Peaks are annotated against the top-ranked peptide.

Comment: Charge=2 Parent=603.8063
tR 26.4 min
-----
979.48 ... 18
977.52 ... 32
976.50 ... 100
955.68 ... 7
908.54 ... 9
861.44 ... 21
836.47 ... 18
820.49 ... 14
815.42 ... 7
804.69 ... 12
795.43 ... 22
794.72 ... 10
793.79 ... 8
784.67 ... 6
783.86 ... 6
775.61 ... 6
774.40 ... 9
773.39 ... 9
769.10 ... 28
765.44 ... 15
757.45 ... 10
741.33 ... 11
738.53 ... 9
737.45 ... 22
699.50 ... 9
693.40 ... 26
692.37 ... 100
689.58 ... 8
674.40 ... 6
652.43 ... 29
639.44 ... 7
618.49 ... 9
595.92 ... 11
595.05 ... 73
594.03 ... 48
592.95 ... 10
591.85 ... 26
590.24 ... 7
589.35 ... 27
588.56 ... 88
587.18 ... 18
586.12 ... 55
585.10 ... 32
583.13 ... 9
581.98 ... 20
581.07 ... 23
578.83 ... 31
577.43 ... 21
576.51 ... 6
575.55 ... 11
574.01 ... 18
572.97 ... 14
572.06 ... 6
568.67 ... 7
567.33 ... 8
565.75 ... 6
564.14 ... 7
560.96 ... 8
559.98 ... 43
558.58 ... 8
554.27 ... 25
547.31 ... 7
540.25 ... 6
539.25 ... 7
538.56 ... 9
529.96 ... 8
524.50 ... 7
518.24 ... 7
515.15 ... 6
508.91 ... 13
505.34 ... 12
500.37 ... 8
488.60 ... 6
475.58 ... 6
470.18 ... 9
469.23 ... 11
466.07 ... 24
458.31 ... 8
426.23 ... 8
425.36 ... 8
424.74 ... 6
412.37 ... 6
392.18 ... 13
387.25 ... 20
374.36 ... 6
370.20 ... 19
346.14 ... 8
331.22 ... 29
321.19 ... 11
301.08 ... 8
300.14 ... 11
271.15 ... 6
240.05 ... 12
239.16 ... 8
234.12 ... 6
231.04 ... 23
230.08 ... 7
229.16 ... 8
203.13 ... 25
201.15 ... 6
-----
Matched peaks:
- y2 +SK, 234.12
- y3 +S, 321.19
- y4 +A, 392.18
- y5 +L, 505.34
- y6 +L, 618.49
- y7 +A, 689.58
- y9 +GD, 861.44
- y10 +D, 976.50
- y11++ +M, 554.27
- b2 +VM, 231.04
- b3 +D, 346.14
- b5 +GD, 518.24
- b8 +ALL, 815.42
- a2, 203.13
- prec-H2O++, 595.05
- y10 isotope, 977.52
Sequence: VMDGDALLASSK (prob. 99%)
Calculated mass: 1205.5962 Da
Share of listed intensity explained: 23%
Backbone bonds with an ion: 9 of 11
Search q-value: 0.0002

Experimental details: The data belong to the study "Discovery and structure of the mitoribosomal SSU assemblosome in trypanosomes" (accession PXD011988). Organism(s): Trypanosoma brucei brucei TREU927. Recorded for this sample: strain: TREU927; material: affinity-purified mitoribosomal small subunit assembly intermediate. Enzymatic digestion was performed using trypsin. Mass spectrometer used: LTQ Orbitrap Elite. MS2 resolution: low (0.5 m/z tolerance).